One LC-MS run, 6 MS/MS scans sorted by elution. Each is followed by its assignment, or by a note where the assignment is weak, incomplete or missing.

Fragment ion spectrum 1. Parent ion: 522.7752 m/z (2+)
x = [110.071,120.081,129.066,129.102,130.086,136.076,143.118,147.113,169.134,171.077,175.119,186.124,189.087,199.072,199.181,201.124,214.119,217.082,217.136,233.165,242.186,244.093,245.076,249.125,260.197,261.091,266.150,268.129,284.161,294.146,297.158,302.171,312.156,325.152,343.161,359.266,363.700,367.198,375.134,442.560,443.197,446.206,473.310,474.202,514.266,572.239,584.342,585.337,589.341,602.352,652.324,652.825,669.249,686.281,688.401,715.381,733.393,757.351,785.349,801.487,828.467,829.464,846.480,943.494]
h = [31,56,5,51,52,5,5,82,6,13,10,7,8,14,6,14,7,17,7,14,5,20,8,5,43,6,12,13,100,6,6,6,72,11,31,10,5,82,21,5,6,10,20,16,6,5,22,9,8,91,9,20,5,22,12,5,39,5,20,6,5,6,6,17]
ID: TD[-18.0106]LMENVIK - 70%; or T[-18.0106]DLMENVIK - 5%; or something unlisted - 25%
Fragment matches (best match): 147.113 = y_1; 260.197 = y_2; 359.266 = y_3; 473.310 = y_4; 602.352 = y_5; 733.393 = y_6; 367.198 = y_6²⁺; 846.480 = y_7; 943.494 = y_8; 199.072 = b_2; 312.156 = b_3; 443.197 = b_4; 572.239 = b_5; 686.281 = b_6; 785.349 = b_7; 129.102 = y_1-H2O; 130.086 = y_1-NH3; 242.186 = y_2-H2O; 584.342 = y_5-H2O; 715.381 = y_6-H2O; 828.467 = y_7-H2O; 294.146 = b_3-H2O; 669.249 = b_6-NH3; 171.077 = a_2; 284.161 = a_3; 514.266 = prec-NH3²⁺; 186.124 = int. NV-CO; 214.119 = int. NV; 244.093 = int. EN; 261.091 = int. ME; 325.152 = int. ENV-H2O; 343.161 = int. ENV; 375.134 = int. MEN; 474.202 = int. MENV

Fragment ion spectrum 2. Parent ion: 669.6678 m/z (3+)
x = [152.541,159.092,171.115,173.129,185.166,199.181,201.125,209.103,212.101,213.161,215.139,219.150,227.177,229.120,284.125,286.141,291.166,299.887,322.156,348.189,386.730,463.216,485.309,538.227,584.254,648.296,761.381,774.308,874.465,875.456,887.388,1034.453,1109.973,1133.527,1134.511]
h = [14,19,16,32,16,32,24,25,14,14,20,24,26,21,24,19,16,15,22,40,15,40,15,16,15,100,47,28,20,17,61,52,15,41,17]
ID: GHFSESEIFVLLGQN[+0.9840]GSGK - 98%
Calculated mass: 2005.9745 Da
Precursor error: +3.5 ppm
Backbone bonds with an ion: 9 of 18
Stretches of unproven order: G1-E7, G13-Q14, S17-K19
Fragment matches: 291.166 = y_3; 348.189 = y_4; 463.216 = y_5; 648.296 = y_7; 761.381 = y_8; 874.465 = y_9; 774.308 = b_7; 887.388 = b_8; 1034.453 = b_9; 1133.527 = b_10; 171.115 = int. LG; 185.166 = int. VL-CO; 199.181 = int. LL-CO; 213.161 = int. VL; 227.177 = int. LL

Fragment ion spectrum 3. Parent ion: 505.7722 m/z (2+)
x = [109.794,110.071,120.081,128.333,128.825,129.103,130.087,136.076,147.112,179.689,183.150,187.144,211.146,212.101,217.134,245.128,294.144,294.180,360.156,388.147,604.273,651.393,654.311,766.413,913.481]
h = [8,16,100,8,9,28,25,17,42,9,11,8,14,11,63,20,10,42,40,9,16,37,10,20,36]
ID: PFDFPIFK - 98%
Calculated mass: 1009.5273 Da
Precursor error: +2.5 ppm
Backbone bonds with an ion: 6 of 7
Stretches of unproven order: F4-P5
Fragment matches: 147.112 = y_1; 294.180 = y_2; 651.393 = y_5; 766.413 = y_6; 913.481 = y_7; 245.128 = b_2; 360.156 = b_3; 604.273 = b_5; 129.103 = y_1-H2O; 130.087 = y_1-NH3; 217.134 = a_2; 183.150 = int. PI-CO; 211.146 = int. PI; 120.081 = Imm-F

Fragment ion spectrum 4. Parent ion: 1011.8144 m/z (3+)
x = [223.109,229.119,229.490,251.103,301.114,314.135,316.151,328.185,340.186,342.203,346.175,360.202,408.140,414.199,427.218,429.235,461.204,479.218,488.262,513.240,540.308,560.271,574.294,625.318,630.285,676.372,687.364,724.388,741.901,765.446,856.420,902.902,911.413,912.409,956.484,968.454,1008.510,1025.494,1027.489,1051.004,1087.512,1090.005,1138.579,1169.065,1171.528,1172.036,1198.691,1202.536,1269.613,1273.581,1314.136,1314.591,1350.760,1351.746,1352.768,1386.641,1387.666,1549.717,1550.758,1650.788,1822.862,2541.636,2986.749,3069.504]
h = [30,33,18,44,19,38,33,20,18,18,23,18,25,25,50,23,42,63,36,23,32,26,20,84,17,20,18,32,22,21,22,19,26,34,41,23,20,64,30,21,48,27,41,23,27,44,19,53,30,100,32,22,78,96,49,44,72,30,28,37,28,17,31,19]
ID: YSIDLVYDELGNTYIADMTMVHQANR at M+1 - 99%
Calculated mass: 3031.4056 Da
Backbone bonds with an ion: 16 of 25
Stretches of unproven order: Y1-S2, I3-D4, L5-V6, D8-L10, G11-N12, T19-M20, A24-R26
Fragment matches: 360.202 = y_3; 488.262 = y_4; 625.318 = y_5; 724.388 = y_6; 956.484 = y_8; 1087.512 = y_9; 1202.536 = y_10; 1273.581 = y_11; 1386.641 = y_12; 1549.717 = y_13; 1650.788 = y_14; 911.413 = y_16²⁺; 1090.005 = y_19²⁺; 1171.528 = y_20²⁺; 251.103 = b_2; 479.218 = b_4; 902.902 = y_16-NH3²⁺; 346.175 = b_3-H2O; 461.204 = b_4-H2O; 574.294 = b_5-H2O; 223.109 = a_2; 316.151 = int. SID; 328.185 = int. DLV; 342.203 = int. IDL; 408.140 = int. YDE; 414.199 = int. ELGN; 429.235 = int. SIDL; 1172.036 = y_20²⁺ M+1

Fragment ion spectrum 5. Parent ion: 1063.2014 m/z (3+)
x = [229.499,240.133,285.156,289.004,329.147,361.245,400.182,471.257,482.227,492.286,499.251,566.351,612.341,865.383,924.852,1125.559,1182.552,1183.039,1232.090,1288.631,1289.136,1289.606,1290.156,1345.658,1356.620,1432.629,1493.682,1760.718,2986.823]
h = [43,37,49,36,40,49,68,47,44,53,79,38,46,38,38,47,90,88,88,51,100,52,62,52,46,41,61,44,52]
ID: ANVDVIIVN[+0.9840]GAISDIAQHFC[+57.0215]DTNNIMTLK - 75%; or something unlisted - 25%
Fragment matches: 361.245 = y_3; 492.286 = y_4; 1356.620 = y_11; 1493.682 = y_12; 1182.552 = y_21²⁺; 1232.090 = y_22²⁺; 1288.631 = y_23²⁺; 285.156 = b_3; 400.182 = b_4; 499.251 = b_5; 612.341 = b_6; 482.227 = b_5-NH3; 471.257 = a_5; 329.147 = int. NVD; 1289.136 = y_23²⁺ M+1

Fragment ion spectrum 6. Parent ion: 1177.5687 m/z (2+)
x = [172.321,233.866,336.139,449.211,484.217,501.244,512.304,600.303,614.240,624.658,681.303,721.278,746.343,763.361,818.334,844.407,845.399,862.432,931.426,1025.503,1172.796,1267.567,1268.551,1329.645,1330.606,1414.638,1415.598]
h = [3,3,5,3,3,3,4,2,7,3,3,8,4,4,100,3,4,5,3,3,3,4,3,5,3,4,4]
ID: VLNSADYVYPSTLLPPAGC[+57.0215]MW - 90%
Calculated mass: 2353.1123 Da
Precursor error: +4.5 ppm
Backbone bonds with an ion: 8 of 20
Stretches of unproven order: V1-D6, P10-L13, P16-C19, M20-W21
Fragment matches: 336.139 = y_2; 721.278 = y_6; 818.334 = y_7; 931.426 = y_8; 1329.645 = y_12; 600.303 = b_6; 763.361 = b_7; 862.432 = b_8; 1025.503 = b_9; 746.343 = b_7-NH3; 844.407 = b_8-H2O; 845.399 = b_8-NH3; 614.240 = int. PPAGC[+57.0215]M

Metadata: Recorded for this sample: organism: Plasmodium falciparum; strain: NF54; extract: streptavidin pull-down of biotinylated proteins; method: nanoLC-MS/MS Orbitrap Exploris 480 DDA positive mode. Protease: trypsin. Precursors were fragmented using HCD.